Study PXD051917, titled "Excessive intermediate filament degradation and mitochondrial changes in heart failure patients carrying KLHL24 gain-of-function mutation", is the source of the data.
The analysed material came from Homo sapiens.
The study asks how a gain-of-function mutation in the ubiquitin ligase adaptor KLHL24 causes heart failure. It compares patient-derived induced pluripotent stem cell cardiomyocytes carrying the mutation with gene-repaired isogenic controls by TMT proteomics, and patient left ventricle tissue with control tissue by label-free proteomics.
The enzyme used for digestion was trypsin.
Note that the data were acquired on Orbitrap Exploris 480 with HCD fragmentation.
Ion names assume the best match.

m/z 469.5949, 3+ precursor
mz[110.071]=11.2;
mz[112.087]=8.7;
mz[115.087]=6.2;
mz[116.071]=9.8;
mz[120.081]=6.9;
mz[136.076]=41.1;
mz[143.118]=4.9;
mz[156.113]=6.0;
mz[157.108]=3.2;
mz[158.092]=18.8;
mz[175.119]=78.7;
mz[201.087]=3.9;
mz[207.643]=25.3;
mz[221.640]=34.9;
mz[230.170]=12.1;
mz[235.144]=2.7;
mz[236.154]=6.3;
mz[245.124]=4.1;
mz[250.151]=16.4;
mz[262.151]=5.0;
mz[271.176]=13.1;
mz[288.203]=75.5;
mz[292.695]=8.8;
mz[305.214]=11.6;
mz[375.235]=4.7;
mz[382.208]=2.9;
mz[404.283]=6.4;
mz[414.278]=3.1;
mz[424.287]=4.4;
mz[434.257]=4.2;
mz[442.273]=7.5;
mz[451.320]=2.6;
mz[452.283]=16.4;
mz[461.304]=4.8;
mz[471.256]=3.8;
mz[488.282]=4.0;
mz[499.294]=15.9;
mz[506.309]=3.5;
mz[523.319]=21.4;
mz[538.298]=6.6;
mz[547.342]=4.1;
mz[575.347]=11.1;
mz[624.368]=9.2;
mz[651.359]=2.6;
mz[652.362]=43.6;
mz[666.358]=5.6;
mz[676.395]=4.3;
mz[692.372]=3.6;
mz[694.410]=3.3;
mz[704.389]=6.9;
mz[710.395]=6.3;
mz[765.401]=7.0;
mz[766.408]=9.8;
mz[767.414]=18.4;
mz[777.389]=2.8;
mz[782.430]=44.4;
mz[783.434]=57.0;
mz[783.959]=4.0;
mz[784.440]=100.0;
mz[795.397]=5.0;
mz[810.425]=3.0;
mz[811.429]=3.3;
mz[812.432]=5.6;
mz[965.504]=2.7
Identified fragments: 110.071 -> immonium H; 112.087 -> immonium R-NH3; 136.076 -> immonium Y; 157.108 -> y1-H2O; 158.092 -> y1-NH3; 175.119 -> y1; 221.640 -> b1(2+); 245.124 -> y2-NH3; 250.151 -> b2(2+); 262.151 -> y2; 305.214 -> cleaved tag; 375.235 -> y3; 414.278 -> a1; 442.273 -> b1; 499.294 -> b2; 538.298 -> y4; 666.358 -> y5; 777.389 -> y6-H2O; 795.397 -> y6; 965.504 -> y8
Possible identities:
* (tmtpro)-HGLEQYLSR (0.99)
PTMs: a TMTpro tag on the N-terminus
Formula: C56[13C]7H100N16[15N]2O18
Calculated monoisotopic mass: 1405.7639 Da
Precursor error: -0.7 ppm
Intensity explained: 32%
Bonds covered: 8 of 8
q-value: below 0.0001
Protein match: Guided entry of tail-anchored proteins factor CAMLG (CAMLG, P49069)
Location: 150-158
Neutral mass: 1405.763 Da
Order taken from the database: none